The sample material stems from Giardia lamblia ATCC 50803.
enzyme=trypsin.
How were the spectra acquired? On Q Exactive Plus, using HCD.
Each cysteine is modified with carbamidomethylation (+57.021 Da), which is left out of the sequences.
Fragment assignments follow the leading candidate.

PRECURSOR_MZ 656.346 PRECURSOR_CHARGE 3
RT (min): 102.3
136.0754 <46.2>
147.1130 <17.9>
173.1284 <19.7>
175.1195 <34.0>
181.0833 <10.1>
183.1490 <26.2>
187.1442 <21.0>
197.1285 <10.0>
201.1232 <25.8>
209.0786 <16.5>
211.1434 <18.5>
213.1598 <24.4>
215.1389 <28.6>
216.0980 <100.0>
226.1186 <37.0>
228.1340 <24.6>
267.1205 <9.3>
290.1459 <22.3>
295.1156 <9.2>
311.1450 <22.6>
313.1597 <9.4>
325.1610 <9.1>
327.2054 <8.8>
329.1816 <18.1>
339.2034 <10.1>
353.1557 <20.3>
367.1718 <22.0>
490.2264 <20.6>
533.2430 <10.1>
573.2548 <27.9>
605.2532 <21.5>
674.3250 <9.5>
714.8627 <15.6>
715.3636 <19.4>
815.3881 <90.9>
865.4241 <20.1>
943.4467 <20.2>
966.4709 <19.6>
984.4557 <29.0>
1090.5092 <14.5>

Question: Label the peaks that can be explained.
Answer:
m/z 175.12: y_1+
m/z 290.15: y_2+
m/z 490.23: y_4+
m/z 605.25: y_5+
m/z 815.39: y_7+
m/z 943.45: y_8+
m/z 1090.51: y_9+
m/z 714.86: y_12++
m/z 216.10: b_2+
m/z 329.18: b_3+
m/z 339.20: internal-LPQ
m/z 715.36: y_12++ isotope

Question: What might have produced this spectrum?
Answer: TNIPLPQLFQPLDAEDR
P(correct): 99%